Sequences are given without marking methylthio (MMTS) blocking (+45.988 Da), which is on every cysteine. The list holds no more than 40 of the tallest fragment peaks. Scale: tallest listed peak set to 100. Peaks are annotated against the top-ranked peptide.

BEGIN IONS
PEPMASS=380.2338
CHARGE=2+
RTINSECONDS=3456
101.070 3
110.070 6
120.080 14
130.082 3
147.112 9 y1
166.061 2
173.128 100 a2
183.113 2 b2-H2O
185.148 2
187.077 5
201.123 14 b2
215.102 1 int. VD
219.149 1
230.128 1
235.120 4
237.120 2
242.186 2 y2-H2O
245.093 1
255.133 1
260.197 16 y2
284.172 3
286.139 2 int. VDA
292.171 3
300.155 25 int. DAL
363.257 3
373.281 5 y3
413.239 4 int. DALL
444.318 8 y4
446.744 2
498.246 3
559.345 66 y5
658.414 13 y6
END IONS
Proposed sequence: TVDALLK
Confidence in the match: very high
Modifications: none | Elemental formula: C34H62N8O11 | Mass error: -1.0 ppm | Bonds covered: 6 of 6 | Precursor neutral mass: 758.453 Da | Order taken from the database: none

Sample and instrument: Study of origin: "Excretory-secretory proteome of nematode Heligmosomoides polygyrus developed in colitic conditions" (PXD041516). Sampled organism(s): Heligmosomoides polygyrus bakeri. Sample details: material: excretory-secretory products; time: L4 stage (6 days post infection). The digesting enzyme was trypsin. The experiment used LTQ Orbitrap Elite as its mass spectrometer.